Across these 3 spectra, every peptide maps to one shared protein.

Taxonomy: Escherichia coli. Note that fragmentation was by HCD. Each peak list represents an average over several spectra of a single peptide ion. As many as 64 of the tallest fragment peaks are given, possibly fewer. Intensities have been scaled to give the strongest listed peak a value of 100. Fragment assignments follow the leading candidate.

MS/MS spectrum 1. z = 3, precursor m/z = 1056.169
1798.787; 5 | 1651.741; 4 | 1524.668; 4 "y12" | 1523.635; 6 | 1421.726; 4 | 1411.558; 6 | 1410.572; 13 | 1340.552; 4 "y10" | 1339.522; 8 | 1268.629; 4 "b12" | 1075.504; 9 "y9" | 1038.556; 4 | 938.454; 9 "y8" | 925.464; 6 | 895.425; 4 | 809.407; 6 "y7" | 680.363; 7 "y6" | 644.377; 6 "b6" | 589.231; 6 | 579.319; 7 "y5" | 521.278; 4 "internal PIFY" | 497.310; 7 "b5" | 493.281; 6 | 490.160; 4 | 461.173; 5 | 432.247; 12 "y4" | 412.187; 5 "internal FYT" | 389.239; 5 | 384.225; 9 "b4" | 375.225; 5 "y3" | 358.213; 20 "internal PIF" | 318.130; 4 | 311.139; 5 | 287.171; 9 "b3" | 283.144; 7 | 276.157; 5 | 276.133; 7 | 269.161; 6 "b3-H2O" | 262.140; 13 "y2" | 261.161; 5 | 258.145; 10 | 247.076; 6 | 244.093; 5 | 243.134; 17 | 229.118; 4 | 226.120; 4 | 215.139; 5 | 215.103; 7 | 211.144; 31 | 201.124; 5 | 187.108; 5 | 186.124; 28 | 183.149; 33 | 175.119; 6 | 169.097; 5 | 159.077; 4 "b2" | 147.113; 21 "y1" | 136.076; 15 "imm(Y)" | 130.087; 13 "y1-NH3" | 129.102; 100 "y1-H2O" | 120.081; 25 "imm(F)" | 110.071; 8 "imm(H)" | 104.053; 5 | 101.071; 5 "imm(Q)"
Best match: TGKPIFYTSADSVFQIAC[Hex]HEETFGLDK - secure

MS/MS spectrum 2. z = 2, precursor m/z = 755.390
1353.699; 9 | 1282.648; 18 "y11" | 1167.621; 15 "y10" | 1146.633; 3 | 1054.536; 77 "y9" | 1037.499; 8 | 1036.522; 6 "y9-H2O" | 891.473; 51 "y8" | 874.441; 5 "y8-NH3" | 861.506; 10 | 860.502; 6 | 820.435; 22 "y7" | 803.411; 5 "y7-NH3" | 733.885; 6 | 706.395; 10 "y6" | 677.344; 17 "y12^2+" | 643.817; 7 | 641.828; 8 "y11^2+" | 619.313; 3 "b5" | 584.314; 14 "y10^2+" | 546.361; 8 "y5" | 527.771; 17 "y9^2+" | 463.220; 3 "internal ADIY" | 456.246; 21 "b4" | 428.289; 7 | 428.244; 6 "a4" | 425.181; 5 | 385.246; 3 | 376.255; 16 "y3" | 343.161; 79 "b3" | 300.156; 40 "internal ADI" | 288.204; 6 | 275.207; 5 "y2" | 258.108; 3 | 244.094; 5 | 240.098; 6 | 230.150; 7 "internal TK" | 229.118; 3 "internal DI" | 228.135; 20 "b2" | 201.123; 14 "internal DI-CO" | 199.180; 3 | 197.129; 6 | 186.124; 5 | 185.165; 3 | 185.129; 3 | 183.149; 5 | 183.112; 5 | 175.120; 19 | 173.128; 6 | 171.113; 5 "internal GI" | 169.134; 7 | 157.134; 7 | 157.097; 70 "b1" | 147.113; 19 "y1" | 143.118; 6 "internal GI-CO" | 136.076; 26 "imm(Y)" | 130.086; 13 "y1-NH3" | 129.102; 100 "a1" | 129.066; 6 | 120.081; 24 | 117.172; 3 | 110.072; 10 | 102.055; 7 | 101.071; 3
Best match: [Carbamyl]-IADIYANC[Carbamidomethyl]GITKK - secure

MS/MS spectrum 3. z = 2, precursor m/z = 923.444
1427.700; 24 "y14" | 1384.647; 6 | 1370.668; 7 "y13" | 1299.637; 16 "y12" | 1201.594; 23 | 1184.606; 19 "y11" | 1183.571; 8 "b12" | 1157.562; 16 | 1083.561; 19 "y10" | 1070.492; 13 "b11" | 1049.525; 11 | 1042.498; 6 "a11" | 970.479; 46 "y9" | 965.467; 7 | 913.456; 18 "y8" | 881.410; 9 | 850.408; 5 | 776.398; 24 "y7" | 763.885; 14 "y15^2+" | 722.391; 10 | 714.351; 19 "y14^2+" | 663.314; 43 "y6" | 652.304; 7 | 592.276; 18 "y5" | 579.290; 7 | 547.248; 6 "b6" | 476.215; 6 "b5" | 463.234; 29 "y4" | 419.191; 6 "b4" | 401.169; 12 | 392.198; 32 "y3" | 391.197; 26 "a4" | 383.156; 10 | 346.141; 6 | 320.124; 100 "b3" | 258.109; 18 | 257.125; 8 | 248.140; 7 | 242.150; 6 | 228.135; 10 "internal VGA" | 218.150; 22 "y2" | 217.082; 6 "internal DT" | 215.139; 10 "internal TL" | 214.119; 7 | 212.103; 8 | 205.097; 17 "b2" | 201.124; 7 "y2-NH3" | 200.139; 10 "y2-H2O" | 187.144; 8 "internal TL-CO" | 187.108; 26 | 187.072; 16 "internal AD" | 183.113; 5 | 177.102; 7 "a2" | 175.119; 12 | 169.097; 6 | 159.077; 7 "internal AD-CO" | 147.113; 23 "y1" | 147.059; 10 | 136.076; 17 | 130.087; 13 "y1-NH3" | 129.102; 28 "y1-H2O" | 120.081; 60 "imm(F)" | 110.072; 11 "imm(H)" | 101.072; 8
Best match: FGDVGADTLGHIAEAC[Propionamide]AK - secure

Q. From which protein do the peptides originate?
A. Phosphopentomutase (deoB, P0A6K6).

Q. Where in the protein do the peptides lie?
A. FGDVGADTLGHIAEACAK (23-40), TGKPIFYTSADSVFQIACHEETFGLDK (163-189), IADIYANCGITKK (260-272).

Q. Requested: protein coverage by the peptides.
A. Residue count: 58 covered of 407 total (14%).